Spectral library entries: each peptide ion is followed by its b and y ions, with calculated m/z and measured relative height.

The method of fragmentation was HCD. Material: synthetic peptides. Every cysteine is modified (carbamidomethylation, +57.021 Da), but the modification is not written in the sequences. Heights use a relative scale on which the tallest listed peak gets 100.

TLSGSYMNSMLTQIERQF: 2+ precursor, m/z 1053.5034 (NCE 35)
> 166.086 | 6% = y1+
> 215.139 | 62% = b2+
> 294.145 | 7% = y2+
> 302.171 | 8% = b3+
> 446.225 | 9% = b5+
> 450.246 | 71% = y3+
> 579.289 | 50% = y4+
> 692.373 | 53% = y5+
> 740.328 | 4% = b7+
> 820.431 | 39% = y6+
> 921.479 | 100% = y7+
> 1034.563 | 81% = y8+
> 1165.603 | 46% = y9+
> 1252.635 | 63% = y10+
> 1366.678 | 79% = y11+
> 1497.719 | 50% = y12+
> 1660.782 | 16% = y13+
> 1747.814 | 9% = y14+
> 1804.836 | 7% = y15+
> 1891.868 | 9% = y16+

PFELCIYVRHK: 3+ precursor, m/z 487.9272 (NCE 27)
> 147.113 | 5% = y1+
> 245.128 | 12% = b2+
> 270.174 | 1% = y4++
> 284.172 | 2% = y2+
> 351.706 | 4% = y5++
> 374.171 | 8% = b3+
> 408.248 | 1% = y6++
> 440.273 | 7% = y3+
> 487.255 | 8% = b4+
> 488.263 | 100% = y7++
> 539.341 | 13% = y4+
> 544.805 | 14% = y8++
> 589.805 | 4% = b9++
> 609.327 | 39% = y9++
> 647.286 | 10% = b5+
> 658.334 | 3% = b10++
> 682.861 | 60% = y10++
> 702.405 | 22% = y5+
> 760.370 | 4% = b6+
> 815.489 | 6% = y6+
> 923.433 | 1% = b7+
> 975.519 | 4% = y7+
> 1022.502 | 1% = b8+
> 1088.603 | 1% = y8+
> 1178.603 | 1% = b9+

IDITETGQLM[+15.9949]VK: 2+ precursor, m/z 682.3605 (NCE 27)
> 147.113 | 7% = y1+
> 229.118 | 44% = b2+
> 246.181 | 8% = y2+
> 342.202 | 20% = b3+
> 393.217 | 14% = y3+
> 396.718 | 1% = y7++
> 443.250 | 19% = b4+
> 461.239 | 2% = y8++
> 506.301 | 13% = y4+
> 511.763 | 8% = y9++
> 568.305 | 12% = y10++
> 572.293 | 7% = b5+
> 625.818 | 1% = y11++
> 634.359 | 7% = y5+
> 673.340 | 17% = b6+
> 691.381 | 49% = y6+
> 730.362 | 1% = b7+
> 792.428 | 79% = y7+
> 858.420 | 4% = b8+
> 921.471 | 63% = y8+
> 971.504 | 2% = b9+
> 1022.519 | 100% = y9+
> 1118.540 | 3% = b10+
> 1135.603 | 23% = y10+
> 1217.608 | 2% = b11+
> 1250.630 | 19% = y11+

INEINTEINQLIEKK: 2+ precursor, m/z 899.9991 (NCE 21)
> 147.113 | 13% = y1+
> 228.134 | 26% = b2+
> 275.208 | 41% = y2+
> 357.177 | 98% = b3+
> 404.250 | 42% = y3+
> 470.261 | 43% = b4+
> 517.334 | 27% = y4+
> 584.304 | 16% = b5+
> 630.419 | 9% = y5+
> 665.372 | 19% = y11++
> 685.352 | 11% = b6+
> 721.914 | 54% = y12++
> 758.477 | 11% = y6+
> 786.436 | 91% = y13++
> 814.394 | 18% = b7+
> 826.946 | 5% = b14++
> 843.457 | 47% = y14++
> 872.520 | 39% = y7+
> 927.478 | 15% = b8+
> 985.604 | 44% = y8+
> 1114.647 | 25% = y9+
> 1169.580 | 11% = b10+
> 1215.694 | 39% = y10+
> 1282.664 | 14% = b11+
> 1329.737 | 100% = y11+
> 1395.748 | 18% = b12+
> 1442.821 | 19% = y12+
> 1524.790 | 19% = b13+
> 1571.864 | 14% = y13+
> 1652.885 | 7% = b14+

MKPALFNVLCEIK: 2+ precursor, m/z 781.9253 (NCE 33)
> 147.113 | 24% = y1+
> 260.143 | 36% = b2+
> 260.197 | 25% = y2+
> 357.195 | 3% = b3+
> 389.239 | 7% = y3+
> 428.233 | 2% = b4+
> 541.317 | 3% = b5+
> 549.270 | 35% = y4+
> 652.358 | 85% = y11++
> 662.354 | 45% = y5+
> 716.405 | 14% = y12++
> 761.423 | 19% = y6+
> 875.466 | 46% = y7+
> 901.496 | 2% = b8+
> 1014.581 | 2% = b9+
> 1022.534 | 57% = y8+
> 1135.618 | 44% = y9+
> 1174.611 | 1% = b10+
> 1206.655 | 25% = y10+
> 1303.708 | 100% = y11+

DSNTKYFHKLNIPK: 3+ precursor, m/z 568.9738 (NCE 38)
> 147.113 | 26% = y1+
> 203.066 | 11% = b2+
> 244.166 | 100% = y2+
> 317.109 | 3% = b3+
> 356.739 | 2% = y6++
> 357.250 | 4% = y3+
> 418.157 | 7% = b4+
> 425.269 | 7% = y7++
> 471.293 | 5% = y4+
> 497.225 | 1% = b8++
> 498.803 | 3% = y8++
> 546.252 | 1% = b5+
> 561.272 | 4% = b9++
> 580.335 | 4% = y9++
> 584.377 | 10% = y5+
> 617.814 | 5% = b10++
> 644.382 | 6% = y10++
> 674.836 | 6% = b11++
> 694.906 | 5% = y11++
> 709.315 | 4% = b6+
> 712.472 | 9% = y6+
> 731.378 | 2% = b12++
> 751.928 | 1% = y12++
> 849.531 | 3% = y7+
> 856.384 | 3% = b7+
> 993.442 | 4% = b8+
> 996.599 | 3% = y8+
> 1121.537 | 1% = b9+
> 1159.662 | 2% = y9+

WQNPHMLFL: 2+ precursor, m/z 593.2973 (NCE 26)
> 132.102 | 56% = y1+
> 279.170 | 100% = y2+
> 315.145 | 71% = b2+
> 397.674 | 12% = b6++
> 429.188 | 27% = b3+
> 454.216 | 27% = b7++
> 527.750 | 36% = b8++
> 660.354 | 65% = y5+
> 663.300 | 13% = b5+
> 757.407 | 67% = y6+
> 794.340 | 20% = b6+
> 871.449 | 87% = y7+
> 907.424 | 88% = b7+
> 999.508 | 39% = y8+
> 1054.493 | 52% = b8+

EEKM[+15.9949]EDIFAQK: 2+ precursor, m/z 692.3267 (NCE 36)
> 147.113 | 98% = y1+
> 259.092 | 9% = b2+
> 275.171 | 60% = y2+
> 346.208 | 100% = y3+
> 387.187 | 8% = b3+
> 493.277 | 92% = y4+
> 534.223 | 8% = b4+
> 563.284 | 25% = y9++
> 606.361 | 44% = y5+
> 627.805 | 4% = y10++
> 663.265 | 8% = b5+
> 721.388 | 35% = y6+
> 778.292 | 17% = b6+
> 850.430 | 61% = y7+
> 891.376 | 15% = b7+
> 997.466 | 31% = y8+
> 1038.445 | 2% = b8+
> 1109.482 | 2% = b9+
> 1125.561 | 2% = y9+

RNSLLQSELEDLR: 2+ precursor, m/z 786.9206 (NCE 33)
> 175.119 | 20% = y1+
> 288.203 | 100% = y2+
> 403.230 | 4% = y3+
> 584.352 | 2% = b5+
> 645.357 | 4% = y5+
> 928.485 | 8% = b8+
> 989.490 | 2% = y8+
> 1102.574 | 2% = y9+
> 1170.611 | 5% = b10+
> 1285.638 | 45% = b11+
> 1302.690 | 2% = y11+
> 1398.722 | 2% = b12+
> 1416.733 | 2% = y12+

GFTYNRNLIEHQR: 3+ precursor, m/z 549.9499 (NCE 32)
> 175.119 | 6% = y1+
> 205.097 | 11% = b2+
> 220.622 | 4% = y3++
> 285.143 | 1% = y4++
> 303.178 | 4% = y2+
> 306.145 | 4% = b3+
> 341.685 | 2% = y5++
> 398.227 | 1% = y6++
> 427.201 | 1% = b7++
> 440.236 | 17% = y3+
> 483.743 | 2% = b8++
> 533.299 | 2% = y8++
> 569.279 | 35% = y4+
> 590.321 | 16% = y9++
> 671.852 | 42% = y10++
> 682.363 | 15% = y5+
> 722.376 | 100% = y11++
> 739.352 | 1% = b6+
> 795.447 | 2% = y6+
> 853.395 | 7% = b7+
> 909.490 | 3% = y7+
> 966.479 | 7% = b8+
> 1079.563 | 1% = b9+
> 1208.606 | 1% = b10+

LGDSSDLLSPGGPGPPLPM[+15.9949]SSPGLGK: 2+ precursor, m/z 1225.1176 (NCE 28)
> 147.113 | 2% = y1+
> 204.134 | 15% = y2+
> 286.140 | 3% = b3+
> 317.218 | 4% = y3+
> 373.172 | 5% = b4+
> 374.240 | 4% = y4+
> 460.204 | 3% = b5+
> 471.293 | 80% = y5+
> 558.325 | 13% = y6+
> 575.231 | 23% = b6+
> 627.332 | 2% = y13++
> 645.357 | 15% = y7+
> 675.858 | 2% = y14++
> 688.315 | 41% = b7+
> 732.879 | 1% = y16++
> 781.406 | 18% = y17++
> 792.392 | 2% = y8+
> 801.399 | 33% = b8+
> 824.922 | 11% = y18++
> 888.431 | 44% = b9+
> 889.445 | 100% = y9+
> 938.006 | 1% = y20++
> 985.484 | 2% = b10+
> 995.519 | 1% = y21++
> 1002.529 | 2% = y10+
> 1042.505 | 4% = b11+
> 1099.527 | 16% = b12+
> 1196.634 | 25% = y12+
> 1253.601 | 11% = b14+
> 1350.709 | 27% = y14+
> 1407.730 | 10% = y15+
> 1447.706 | 1% = b16+
> 1464.752 | 10% = y16+
> 1560.790 | 13% = b17+
> 1561.804 | 97% = y17+
> 1648.836 | 32% = y18+
> 1761.920 | 5% = y19+
> 1875.004 | 1% = y20+
> 1978.943 | 1% = b21+

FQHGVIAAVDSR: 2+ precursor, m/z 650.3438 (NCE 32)
> 175.119 | 6% = y1+
> 262.151 | 78% = y2+
> 276.134 | 12% = b2+
> 377.178 | 7% = y3+
> 413.193 | 27% = b3+
> 470.215 | 10% = b4+
> 476.246 | 4% = y4+
> 512.780 | 100% = y10++
> 547.283 | 11% = y5+
> 569.283 | 17% = b5+
> 618.321 | 34% = y6+
> 682.367 | 7% = b6+
> 731.405 | 53% = y7+
> 753.404 | 3% = b7+
> 824.441 | 3% = b8+
> 830.473 | 25% = y8+
> 887.495 | 98% = y9+
> 923.510 | 1% = b9+
> 1024.553 | 46% = y10+
> 1038.537 | 8% = b10+

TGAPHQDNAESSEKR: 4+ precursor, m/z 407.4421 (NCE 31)
> 159.076 | 32% = b2+
> 175.119 | 24% = y1+
> 303.214 | 20% = y2+
> 303.664 | 32% = y5++
> 432.257 | 9% = y3+
> 434.201 | 25% = y11+++
> 466.552 | 34% = y12+++
> 509.238 | 23% = y14+++
> 518.239 | 11% = y9++
> 519.289 | 27% = y4+
> 606.321 | 100% = y5+
> 650.797 | 12% = y11++
> 699.324 | 16% = y12++
> 735.363 | 35% = y6+